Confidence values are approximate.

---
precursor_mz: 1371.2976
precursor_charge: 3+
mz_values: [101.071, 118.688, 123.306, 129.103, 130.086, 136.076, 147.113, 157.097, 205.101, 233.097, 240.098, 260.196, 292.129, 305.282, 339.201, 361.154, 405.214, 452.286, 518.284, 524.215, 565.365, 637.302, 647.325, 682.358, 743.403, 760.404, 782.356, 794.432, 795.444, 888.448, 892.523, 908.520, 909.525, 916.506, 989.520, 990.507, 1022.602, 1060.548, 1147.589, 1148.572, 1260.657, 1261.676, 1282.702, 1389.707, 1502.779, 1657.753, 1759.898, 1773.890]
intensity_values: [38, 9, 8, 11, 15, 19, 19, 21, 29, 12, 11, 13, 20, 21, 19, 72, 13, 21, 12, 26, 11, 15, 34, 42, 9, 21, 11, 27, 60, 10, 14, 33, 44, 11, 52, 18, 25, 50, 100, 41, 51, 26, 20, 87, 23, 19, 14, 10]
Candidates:
#1 TMQYLYANGDQHVFMDTSSYEQLELSATQIEEELK, 90%
Molecular formula: C179H271N43O64S2
Calculated mass: 4110.8714 Da
Intensity explained: 59%
Bonds covered: 16 of 34
Species: Bacillus subtilis
Measured neutral mass: 4110.871 Da
Labelled peaks:
imm(Q) 101.071
y1-H2O 129.103
y1-NH3 130.086
imm(Y) 136.076
y1 147.113
a2 205.101
b2 233.097
y2 260.196
internal QY 292.129
b3 361.154
internal QYL 405.214
y4 518.284
b4 524.215
b5 637.302
y5 647.325
y6 760.404
b6-H2O 782.356
y8 989.520
y9 1060.548
y10 1147.589
y11 1260.657
y12 1389.707
y13 1502.779
y15 1759.898

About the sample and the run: The sample was obtained from Bacillus subtilis subsp. subtilis str. 168. Sample conditions: strain: 168. Proteolysis was carried out with trypsin. Instrument of acquisition: Q Exactive.